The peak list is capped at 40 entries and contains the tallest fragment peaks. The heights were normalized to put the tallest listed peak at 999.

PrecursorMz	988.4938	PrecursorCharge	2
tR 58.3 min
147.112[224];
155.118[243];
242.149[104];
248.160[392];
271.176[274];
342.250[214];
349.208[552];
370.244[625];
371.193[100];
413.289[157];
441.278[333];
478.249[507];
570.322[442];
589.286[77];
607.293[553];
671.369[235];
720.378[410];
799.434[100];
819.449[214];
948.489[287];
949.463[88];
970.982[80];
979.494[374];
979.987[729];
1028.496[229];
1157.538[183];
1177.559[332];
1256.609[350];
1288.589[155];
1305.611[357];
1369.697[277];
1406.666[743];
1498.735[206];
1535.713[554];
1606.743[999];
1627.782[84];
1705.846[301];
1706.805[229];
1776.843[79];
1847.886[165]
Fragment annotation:
y1	147.11
y2	248.16
y3	349.21
y4	478.25
y5	607.29
y6	720.38
y7	819.45
y8	948.49
y10	1177.56
y10^2	589.29
y11	1305.61
y12	1406.67
y13	1535.71
y14	1606.74
y16	1776.84
y17	1847.89
b3	271.18
b4	370.24
b5	441.28
b6	570.32
b7	671.37
b8	799.43
b10	1028.50
b11	1157.54
b12	1256.61
b13	1369.70
b14	1498.74
b15	1627.78
y11-NH3	1288.59
a4	342.25
a5	413.29
parent-H2O^2	979.49
parent-NH3^2	979.99
AAV internal	242.15
AVAE internal	371.19
What it could be:
- KAAVAETQNDEVIEETTK | confident
PTMs: none
Precursor error: -0.8 ppm
Matched intensity: 92%
Bonds covered: 16 of 17
Precursor neutral mass: 1974.973 Da
Stretches of unproven order: N9-D10

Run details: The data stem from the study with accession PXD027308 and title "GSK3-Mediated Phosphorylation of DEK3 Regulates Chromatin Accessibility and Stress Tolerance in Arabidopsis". Organism of origin: Arabidopsis thaliana. Recorded for this sample: material: seedling nuclei; time: 10 days old; genotype: DEK3 T313A-GFP (phospho-null); treatment: GFP immunoprecipitation; extract: anti-GFP pull-down of cross-linked nuclear extract. Protease: trypsin. Precursors were fragmented using HCD; instrument: Q Exactive.